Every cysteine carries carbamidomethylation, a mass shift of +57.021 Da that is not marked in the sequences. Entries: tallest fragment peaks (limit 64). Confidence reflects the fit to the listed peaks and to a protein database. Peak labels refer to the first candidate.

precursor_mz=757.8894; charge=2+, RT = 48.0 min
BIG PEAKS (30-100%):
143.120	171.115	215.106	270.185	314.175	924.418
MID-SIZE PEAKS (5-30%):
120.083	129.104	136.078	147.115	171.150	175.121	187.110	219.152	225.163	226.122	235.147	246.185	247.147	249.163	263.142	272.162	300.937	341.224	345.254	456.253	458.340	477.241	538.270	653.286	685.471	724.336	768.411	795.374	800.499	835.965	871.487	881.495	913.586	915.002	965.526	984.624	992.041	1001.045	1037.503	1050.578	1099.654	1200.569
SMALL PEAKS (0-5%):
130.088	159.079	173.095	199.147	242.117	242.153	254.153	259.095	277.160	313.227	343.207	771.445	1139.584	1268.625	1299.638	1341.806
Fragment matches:
- 120.08: immonium F
- 175.12: y1
- 219.15: a2
- 247.15: b2
- 768.41: y6
- 881.50: y7
- 1139.58: y9
- 1268.63: y10
Candidate peptides: {"VFEEELN(+0.98)DLHLR": "50%"}
Observed mass: 1513.764 Da

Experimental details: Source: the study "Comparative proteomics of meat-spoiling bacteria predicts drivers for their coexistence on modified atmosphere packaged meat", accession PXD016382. The sample: material: bacterial cells; medium: meat simulation medium; time: exponential growth phase. The digest was prepared with trypsin. Note that the data were acquired on Q Exactive HF-X with HCD fragmentation.